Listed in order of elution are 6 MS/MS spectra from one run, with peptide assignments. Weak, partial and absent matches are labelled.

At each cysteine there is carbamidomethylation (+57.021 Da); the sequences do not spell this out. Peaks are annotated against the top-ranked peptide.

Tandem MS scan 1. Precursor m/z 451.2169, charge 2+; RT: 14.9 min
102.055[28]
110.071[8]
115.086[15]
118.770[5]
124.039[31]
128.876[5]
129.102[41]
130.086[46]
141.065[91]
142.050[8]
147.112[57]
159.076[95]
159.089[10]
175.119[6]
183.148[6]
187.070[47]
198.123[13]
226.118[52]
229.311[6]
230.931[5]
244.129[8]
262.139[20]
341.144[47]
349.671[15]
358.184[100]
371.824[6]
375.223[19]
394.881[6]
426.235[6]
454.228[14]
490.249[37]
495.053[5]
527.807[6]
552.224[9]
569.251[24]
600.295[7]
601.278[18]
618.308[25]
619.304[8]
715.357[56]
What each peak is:
  147.112 y1
  262.139 y2
  375.223 y3
  490.249 y4
  618.308 y5
  715.357 y6
  358.184 y6++
  187.070 b2
  129.102 y1-H2O
  130.086 y1-NH3
  244.129 y2-H2O
  600.295 y5-H2O
  601.278 y5-NH3
  349.671 y6-NH3++
  159.076 a2
  198.123 int(PQ-CO)
  226.118 int(PQ)
  341.144 int(PQD)
  454.228 int(PQDL)
  569.251 int(PQDLD)
  102.055 immonium E
Proposed peptide: GEPQDLDK (prob. 99%)
Modified residues: none
Molecular formula: C37H60N10O16
Bonds covered: 6 of 7
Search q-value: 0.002

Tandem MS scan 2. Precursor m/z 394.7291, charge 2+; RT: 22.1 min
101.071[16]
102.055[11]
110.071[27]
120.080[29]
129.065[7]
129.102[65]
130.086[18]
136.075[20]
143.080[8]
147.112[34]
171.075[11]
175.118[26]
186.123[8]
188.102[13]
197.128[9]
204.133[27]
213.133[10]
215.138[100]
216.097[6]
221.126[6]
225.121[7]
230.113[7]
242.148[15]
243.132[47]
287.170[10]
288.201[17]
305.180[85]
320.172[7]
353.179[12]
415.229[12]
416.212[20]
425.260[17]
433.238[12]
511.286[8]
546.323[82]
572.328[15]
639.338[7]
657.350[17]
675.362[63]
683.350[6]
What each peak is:
  147.112 y1
  204.133 y2
  305.180 y3
  433.238 y4
  546.323 y5
  675.362 y6
  243.132 b2
  129.102 y1-H2O
  130.086 y1-NH3
  186.123 y2-H2O
  287.170 y3-H2O
  415.229 y4-H2O
  416.212 y4-NH3
  657.350 y6-H2O
  225.121 b2-H2O
  215.138 a2
  230.113 int(QT)
  242.148 int(LQ)
  101.071 immonium Q
  102.055 immonium E
Proposed peptide: IELQTGK (prob. 98%)
Modified residues: none
Molecular formula: C34H61N9O12
Bonds covered: 6 of 6
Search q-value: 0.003

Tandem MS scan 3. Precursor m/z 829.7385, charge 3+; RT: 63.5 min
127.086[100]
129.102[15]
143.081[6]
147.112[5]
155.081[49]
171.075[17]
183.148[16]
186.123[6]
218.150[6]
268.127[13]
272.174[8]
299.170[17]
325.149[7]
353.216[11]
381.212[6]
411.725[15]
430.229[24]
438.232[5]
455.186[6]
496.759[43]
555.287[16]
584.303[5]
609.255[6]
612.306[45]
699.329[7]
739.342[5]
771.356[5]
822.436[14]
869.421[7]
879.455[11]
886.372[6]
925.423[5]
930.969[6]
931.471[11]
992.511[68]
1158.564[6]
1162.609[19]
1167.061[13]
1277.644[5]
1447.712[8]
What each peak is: no ion series assigned
Proposed peptide: none found

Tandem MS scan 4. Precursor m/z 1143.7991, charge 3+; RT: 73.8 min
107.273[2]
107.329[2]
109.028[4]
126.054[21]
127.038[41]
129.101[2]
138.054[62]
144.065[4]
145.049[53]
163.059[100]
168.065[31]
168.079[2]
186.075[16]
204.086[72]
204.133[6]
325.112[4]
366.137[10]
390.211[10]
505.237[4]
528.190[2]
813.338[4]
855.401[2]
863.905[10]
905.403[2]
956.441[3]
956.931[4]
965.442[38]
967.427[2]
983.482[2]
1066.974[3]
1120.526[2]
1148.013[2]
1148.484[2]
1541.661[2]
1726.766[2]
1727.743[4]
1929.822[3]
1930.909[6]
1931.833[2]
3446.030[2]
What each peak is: no ion series assigned
Proposed peptide: no confident match

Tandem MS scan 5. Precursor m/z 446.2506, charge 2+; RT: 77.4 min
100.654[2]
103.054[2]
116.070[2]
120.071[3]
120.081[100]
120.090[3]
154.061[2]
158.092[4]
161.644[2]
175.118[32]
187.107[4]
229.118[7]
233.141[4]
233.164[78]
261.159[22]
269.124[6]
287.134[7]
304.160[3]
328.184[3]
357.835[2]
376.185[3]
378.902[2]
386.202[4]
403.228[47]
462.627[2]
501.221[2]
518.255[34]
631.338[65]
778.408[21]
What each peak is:
  175.118 y1
  304.160 y2
  403.228 y3
  518.255 y4
  631.338 y5
  778.408 y6
  261.159 b2
  158.092 y1-NH3
  287.134 y2-NH3
  386.202 y3-NH3
  233.164 a2
  229.118 int(ID)
  328.184 int(IDV)
  376.185 int(FID)
  120.081 immonium F
Proposed peptide: LFIDVER (prob. 98%)
Modified residues: none
Molecular formula: C41H66N10O12
Bonds covered: 6 of 6
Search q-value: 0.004

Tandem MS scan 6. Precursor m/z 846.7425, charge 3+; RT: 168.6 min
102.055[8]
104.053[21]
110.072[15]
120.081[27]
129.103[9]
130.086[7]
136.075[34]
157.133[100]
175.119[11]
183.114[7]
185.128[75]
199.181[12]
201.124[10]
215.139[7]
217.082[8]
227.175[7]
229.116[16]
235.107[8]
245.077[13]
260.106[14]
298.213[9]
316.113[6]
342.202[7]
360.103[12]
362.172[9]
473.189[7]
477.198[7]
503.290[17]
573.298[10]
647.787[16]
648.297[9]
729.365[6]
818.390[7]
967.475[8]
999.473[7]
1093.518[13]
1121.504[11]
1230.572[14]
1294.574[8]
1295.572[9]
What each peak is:
  175.119 y1
  503.290 y4
  1294.574 y10
  647.787 y10++
  818.390 y13++
  185.128 b2
  298.213 b3
  729.365 y6-NH3
  1093.518 y9-CH4SO
  157.133 a2
  183.114 int(SL-H2O)
  199.181 int(LL-CO)
  201.124 int(SL)
  217.082 int(DE-CO)
  227.175 int(LL)
  229.116 int(LD)
  245.077 int(DE)
  342.202 int(LLD)
  360.103 int(DED)
  362.172 int(DFV)
  473.189 int(LDED)
  477.198 int(DFVD)
  102.055 immonium E
  104.053 immonium M
  110.072 immonium H
  120.081 immonium F
  136.075 immonium Y
  1295.572 y10 isotope
Proposed peptide: ALLDEDFVDLIHTYM(+15.99)QDSLQR (prob. 75%)

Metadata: The digesting enzyme was trypsin. The spectra come from Q Exactive, and fragmentation was by HCD.